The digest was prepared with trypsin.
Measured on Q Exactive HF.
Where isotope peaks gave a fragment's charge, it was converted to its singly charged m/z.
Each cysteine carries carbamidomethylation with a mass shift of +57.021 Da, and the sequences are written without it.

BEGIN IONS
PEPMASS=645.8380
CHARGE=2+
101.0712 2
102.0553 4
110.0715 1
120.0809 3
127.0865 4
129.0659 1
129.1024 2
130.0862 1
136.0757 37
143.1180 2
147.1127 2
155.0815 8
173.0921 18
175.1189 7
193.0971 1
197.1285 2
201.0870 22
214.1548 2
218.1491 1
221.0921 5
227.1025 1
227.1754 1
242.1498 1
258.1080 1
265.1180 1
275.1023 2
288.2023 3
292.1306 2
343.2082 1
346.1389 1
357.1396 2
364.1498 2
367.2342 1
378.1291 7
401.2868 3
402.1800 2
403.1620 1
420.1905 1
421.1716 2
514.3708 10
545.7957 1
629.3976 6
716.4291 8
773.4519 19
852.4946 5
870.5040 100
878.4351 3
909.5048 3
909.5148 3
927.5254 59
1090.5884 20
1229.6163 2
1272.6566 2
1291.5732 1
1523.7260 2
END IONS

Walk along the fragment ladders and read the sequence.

The neutral mass is 1289.661 Da for the 2+ precursor at m/z 645.8380.

y-ion series, C-terminus onward, starting at 19.018 (water plus a proton):
y1 175.1189: +156.1011 = R
y2 288.2023: +113.0834 = L/I
y3 401.2868: +113.0845 = L/I
y4 514.3708: +113.0840 = L/I
y5 629.3976: +115.0268 = D
y6 716.4291: +87.0315 = S
y7 773.4519: +57.0228 = G
y8 870.5040: +97.0521 = P
y9 927.5254: +57.0214 = G
y10 1090.5884: +163.0630 = Y
MH+ exceeds the last y ion by 200.08, corresponding to a gap consistent with A + E

b-ion series, N-terminus onward, starting at 1.007 (a proton):
b2 201.0870: +200.0797 = a gap consistent with A + E
b3 364.1498: +163.0628 = Y
b4 421.1716: +57.0218 = G

The steps fix [gap 200.0797]YGPGSDLLLR, where a mass stands for residues that they leave open. L = Leu or Ile.

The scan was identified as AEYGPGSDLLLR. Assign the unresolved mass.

Gap 200.0797 -> AE (200.080)
The peptide's calculated mass is 1289.662 Da.

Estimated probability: 99%
Labelled peaks:
imm(E) 102.0553
int(GP-CO) 127.0865
imm(Y) 136.0757
int(GP) 155.0815
a2 173.0921
y1 175.1189
int(YG-CO) 193.0971
b2 201.0870
int(YG) 221.0921
int(LL) 227.1754
y2 288.2023
b3-H2O 346.1389
int(PGSD) 357.1396
b3 364.1498
y3 401.2868
b4-H2O 403.1620
b4 421.1716
y4 514.3708
y10^2 545.7957
y5 629.3976
y6 716.4291
y7 773.4519
y8-H2O 852.4946
y8 870.5040
y9-H2O 909.5148
y9 927.5254
y10 1090.5884